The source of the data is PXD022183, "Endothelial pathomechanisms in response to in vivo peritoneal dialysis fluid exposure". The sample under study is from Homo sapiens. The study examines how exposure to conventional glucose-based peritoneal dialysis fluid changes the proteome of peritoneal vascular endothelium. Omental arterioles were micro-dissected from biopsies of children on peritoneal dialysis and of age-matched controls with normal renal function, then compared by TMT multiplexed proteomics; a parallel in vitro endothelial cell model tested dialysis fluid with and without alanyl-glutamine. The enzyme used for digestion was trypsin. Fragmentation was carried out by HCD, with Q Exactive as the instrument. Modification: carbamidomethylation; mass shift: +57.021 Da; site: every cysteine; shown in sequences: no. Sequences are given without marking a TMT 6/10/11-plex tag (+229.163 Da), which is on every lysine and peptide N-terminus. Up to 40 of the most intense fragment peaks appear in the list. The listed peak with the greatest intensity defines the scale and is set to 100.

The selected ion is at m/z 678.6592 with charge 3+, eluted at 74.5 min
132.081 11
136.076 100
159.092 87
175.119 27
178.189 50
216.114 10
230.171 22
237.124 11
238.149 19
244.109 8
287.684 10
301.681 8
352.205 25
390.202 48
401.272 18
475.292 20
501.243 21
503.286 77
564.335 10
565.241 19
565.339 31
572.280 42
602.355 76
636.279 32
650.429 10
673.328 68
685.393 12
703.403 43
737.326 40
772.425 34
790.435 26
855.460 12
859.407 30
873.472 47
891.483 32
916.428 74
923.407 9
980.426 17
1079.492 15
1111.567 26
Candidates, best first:
  CIVTSTYGWTANM[+15.9949]ER (confidence 0.99)
Mods: oxidation on M13; Monoisotopic mass: 2032.9549 Da; Error: +0.4 ppm; Bonds covered: 12 of 14; Peptide ends: one end was not made by the enzyme
Assigned peaks:
136.076: imm Y
159.092: imm W
503.286: b2
602.355: b3
916.428: y8-CH4SO
673.328: y6-CH4SO
390.202: b1
873.472: b6-H2O
703.403: b4
572.280: y5-CH4SO
737.326: y6
772.425: b5-H2O
636.279: y5
891.483: b6
859.407: y7-CH4SO
175.119: y1
790.435: b5
1111.567: b8
230.171: intact tag
501.243: y4-CH4SO
475.292: a2
565.241: y4
980.426: y8
1079.492: y9-CH4SO
685.393: b4-H2O
216.114: int GW-CO
923.407: y7
244.109: int GW